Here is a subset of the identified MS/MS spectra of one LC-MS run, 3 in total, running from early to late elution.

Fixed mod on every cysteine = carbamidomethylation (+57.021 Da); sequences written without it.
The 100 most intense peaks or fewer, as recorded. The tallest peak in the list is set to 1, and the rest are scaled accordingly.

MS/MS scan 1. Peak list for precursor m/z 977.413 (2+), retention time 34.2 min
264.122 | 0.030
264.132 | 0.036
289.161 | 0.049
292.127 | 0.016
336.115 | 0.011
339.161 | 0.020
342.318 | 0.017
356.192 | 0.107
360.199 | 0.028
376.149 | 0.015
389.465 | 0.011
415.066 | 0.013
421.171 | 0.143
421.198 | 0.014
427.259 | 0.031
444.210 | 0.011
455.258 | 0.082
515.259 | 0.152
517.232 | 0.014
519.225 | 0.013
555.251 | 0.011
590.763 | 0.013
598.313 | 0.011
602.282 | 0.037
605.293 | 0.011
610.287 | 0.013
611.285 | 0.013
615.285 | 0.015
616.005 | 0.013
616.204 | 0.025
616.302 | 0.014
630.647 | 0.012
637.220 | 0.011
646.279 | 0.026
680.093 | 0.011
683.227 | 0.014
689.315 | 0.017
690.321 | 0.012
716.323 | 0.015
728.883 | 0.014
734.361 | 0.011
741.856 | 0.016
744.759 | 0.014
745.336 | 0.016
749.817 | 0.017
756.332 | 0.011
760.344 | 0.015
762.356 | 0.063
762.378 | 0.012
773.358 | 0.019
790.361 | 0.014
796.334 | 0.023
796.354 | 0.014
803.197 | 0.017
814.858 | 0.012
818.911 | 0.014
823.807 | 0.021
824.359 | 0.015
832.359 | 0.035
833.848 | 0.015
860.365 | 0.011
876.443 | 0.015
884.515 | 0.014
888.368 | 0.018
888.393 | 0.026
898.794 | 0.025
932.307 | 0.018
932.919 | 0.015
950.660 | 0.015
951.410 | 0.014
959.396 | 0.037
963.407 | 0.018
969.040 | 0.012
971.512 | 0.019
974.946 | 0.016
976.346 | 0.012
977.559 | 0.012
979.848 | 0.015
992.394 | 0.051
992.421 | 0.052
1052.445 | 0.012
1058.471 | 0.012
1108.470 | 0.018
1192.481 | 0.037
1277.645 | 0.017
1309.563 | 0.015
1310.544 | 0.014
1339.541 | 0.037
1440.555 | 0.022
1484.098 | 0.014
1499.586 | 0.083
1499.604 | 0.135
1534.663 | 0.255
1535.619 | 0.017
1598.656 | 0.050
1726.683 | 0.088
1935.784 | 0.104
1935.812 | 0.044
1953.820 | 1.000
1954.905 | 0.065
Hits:
1. LNQVCFDDDGTSSPQDR - secure, 99%
Elemental formula: C78H120N24O33S; Calculated monoisotopic mass: 1952.8170 Da; Explained intensity: 49%; Cleavages seen: 10 of 16; Protein match: Nuclear pore complex protein Nup93 (NUP93, Q8N1F7); Protein positions: 418-434; Stretches of unproven order: L1-N2, D9-G10, P14-R17
Peak annotations: 339.161 -> b3-NH3, 356.192 -> b3, 455.258 -> b4, 515.259 -> y4, 602.282 -> y5, 615.285 -> b5, 689.315 -> y6, 690.321 -> y6 M+1, 734.361 -> a6, 745.336 -> b6-NH3, 762.356 -> b6, 773.358 -> y7-NH3, 790.361 -> y7, 860.365 -> b7-NH3, 992.421 -> b8, 1192.481 -> y11, 1339.541 -> y12, 1499.586 -> y13, 1598.656 -> y14, 1726.683 -> y15, 1953.820 -> p

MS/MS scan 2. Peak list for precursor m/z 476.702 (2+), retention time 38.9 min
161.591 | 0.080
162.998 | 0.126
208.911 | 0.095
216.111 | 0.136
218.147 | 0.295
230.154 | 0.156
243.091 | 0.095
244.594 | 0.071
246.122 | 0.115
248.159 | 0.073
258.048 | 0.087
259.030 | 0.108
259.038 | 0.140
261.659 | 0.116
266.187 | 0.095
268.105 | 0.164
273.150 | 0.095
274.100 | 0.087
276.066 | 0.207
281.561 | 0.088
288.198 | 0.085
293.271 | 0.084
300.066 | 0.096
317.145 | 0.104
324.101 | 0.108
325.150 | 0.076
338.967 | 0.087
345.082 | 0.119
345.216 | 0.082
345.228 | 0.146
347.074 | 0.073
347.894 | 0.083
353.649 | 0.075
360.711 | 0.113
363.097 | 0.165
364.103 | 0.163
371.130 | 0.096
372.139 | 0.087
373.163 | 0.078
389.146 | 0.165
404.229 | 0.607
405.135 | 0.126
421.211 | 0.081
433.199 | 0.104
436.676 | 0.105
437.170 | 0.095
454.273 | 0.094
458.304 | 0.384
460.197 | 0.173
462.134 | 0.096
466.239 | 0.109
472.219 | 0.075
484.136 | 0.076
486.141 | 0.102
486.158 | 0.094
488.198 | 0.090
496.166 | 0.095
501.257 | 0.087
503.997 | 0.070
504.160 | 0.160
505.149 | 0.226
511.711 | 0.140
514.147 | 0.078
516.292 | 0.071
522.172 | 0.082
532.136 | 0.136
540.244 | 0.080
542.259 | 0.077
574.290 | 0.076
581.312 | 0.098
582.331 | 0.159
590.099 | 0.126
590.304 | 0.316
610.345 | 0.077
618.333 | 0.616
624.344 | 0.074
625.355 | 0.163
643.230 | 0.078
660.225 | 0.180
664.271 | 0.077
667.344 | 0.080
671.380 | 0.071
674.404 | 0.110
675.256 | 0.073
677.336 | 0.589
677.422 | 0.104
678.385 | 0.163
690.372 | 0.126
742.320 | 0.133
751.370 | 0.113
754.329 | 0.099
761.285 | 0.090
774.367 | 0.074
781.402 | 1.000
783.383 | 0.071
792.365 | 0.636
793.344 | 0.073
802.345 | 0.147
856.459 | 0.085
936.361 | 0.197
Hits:
1. CDSWWAK - secure, 99%
Elemental formula: C43H57N11O12S; Calculated monoisotopic mass: 951.3909 Da; Explained intensity: 23%; Cleavages seen: 5 of 6; Protein match: DNA-dependent protein kinase catalytic subunit (PRKDC, P78527); Protein positions: 1629-1635; Stretches of unproven order: A6-K7
Peak annotations: 218.147 -> y2, 276.066 -> b2, 345.082 -> b3-H2O, 363.097 -> b3, 389.146 -> DSW internal, 404.229 -> y3, 460.197 -> SWW internal, 590.304 -> y4, 677.336 -> y5, 774.367 -> y6-H2O, 792.365 -> y6

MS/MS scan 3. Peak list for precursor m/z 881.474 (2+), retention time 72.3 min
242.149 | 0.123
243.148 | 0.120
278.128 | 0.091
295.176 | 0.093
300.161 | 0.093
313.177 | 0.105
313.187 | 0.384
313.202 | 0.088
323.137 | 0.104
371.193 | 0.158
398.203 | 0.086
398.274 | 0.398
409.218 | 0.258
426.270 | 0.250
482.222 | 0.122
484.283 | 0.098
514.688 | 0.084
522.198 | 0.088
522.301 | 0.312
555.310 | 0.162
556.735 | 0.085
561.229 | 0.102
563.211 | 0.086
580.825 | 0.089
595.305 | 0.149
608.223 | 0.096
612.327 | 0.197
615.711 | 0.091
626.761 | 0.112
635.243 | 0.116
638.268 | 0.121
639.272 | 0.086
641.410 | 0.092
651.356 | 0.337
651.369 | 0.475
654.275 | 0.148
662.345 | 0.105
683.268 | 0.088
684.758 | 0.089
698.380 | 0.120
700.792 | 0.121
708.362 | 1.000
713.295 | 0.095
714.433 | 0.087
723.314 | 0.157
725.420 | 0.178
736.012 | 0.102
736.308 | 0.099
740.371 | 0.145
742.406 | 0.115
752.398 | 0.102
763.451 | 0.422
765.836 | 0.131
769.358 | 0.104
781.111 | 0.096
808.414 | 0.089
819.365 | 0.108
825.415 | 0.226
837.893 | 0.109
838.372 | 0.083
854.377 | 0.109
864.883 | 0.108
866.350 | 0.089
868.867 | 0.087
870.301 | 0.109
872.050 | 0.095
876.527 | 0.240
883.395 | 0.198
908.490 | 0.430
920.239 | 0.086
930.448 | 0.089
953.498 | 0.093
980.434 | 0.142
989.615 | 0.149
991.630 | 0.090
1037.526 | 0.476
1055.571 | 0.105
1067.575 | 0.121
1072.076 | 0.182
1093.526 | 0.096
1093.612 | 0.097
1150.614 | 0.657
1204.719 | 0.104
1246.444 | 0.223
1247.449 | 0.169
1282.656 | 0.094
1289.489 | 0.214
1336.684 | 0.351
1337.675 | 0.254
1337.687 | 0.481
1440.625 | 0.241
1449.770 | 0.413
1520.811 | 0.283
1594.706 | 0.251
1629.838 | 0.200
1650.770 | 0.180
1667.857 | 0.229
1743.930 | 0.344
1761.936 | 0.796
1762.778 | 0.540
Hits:
1. LQAIGELESIGELFSR - secure, 99%
Elemental formula: C78H128N20O26; Calculated monoisotopic mass: 1760.9309 Da; Explained intensity: 42%; Cleavages seen: 10 of 15; Protein match: Serine-protein kinase ATM (ATM, Q13315); Protein positions: 2176-2191; Stretches of unproven order: L1-Q2, G5-E6, S9-I10, F14-R16
Peak annotations: 242.149 -> b2, 295.176 -> b3-H2O, 313.187 -> b3, 371.193 -> AIGE internal, 398.274 -> a4, 409.218 -> y3, 426.270 -> b4, 522.301 -> y4, 595.305 -> b6-NH3, 612.327 -> b6, 651.356 -> y5, 708.362 -> y6, 725.420 -> b7, 752.398 -> y14-NH3(2+), 908.490 -> y8, 1037.526 -> y9, 1150.614 -> y10, 1336.684 -> y12, 1337.687 -> y12 M+1, 1449.770 -> y13, 1520.811 -> y14, 1761.936 -> p

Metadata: Organism(s): Homo sapiens. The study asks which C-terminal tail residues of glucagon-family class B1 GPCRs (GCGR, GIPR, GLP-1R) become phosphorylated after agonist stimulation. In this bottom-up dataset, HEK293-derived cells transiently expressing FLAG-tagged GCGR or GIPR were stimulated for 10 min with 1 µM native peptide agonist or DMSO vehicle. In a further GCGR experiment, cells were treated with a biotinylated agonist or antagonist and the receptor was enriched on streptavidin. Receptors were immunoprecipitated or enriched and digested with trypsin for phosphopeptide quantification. Sample conditions: strain: FreeStyle 293-F; material: cells; treatment: biotinylated GCGR agonist; dose: 1 µM; time: 10 min. Digestion: trypsin.